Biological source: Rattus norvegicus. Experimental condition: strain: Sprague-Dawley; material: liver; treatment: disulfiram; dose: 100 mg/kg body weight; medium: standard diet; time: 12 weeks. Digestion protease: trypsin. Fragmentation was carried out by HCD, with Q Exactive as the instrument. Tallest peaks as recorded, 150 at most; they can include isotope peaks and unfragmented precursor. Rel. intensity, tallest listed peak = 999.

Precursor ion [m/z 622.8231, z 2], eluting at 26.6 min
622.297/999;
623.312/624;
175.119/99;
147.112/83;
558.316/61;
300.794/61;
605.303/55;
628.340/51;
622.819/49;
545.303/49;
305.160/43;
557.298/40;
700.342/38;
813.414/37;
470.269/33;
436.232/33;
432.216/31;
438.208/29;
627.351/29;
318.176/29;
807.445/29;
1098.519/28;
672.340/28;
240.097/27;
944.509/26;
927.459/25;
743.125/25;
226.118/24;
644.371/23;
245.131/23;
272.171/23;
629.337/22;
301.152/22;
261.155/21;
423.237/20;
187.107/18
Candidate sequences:
#1 KGDHYVLNGNK (99%)
Modifications: none
Molecular formula: C54H85N17O17
Share of listed intensity explained: 20%
Bond coverage: 8 of 10
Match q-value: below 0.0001
Taxon: Rattus norvegicus
Residues whose order the peaks leave open: K1-D3
Explained peaks:
y_1+: 147.112
y_2+: 261.155
y_3+: 318.176
y_4+: 432.216
y_5+: 545.303
y_6+: 644.371
y_7+: 807.445
y_8+: 944.509
b_3+: 301.152
b_4+: 438.208
b_6+: 700.342
b_7+: 813.414
b_8+: 927.459
b_10+: 1098.519
y_6-NH3+: 627.351
a_6+: 672.340
precursor++: 622.819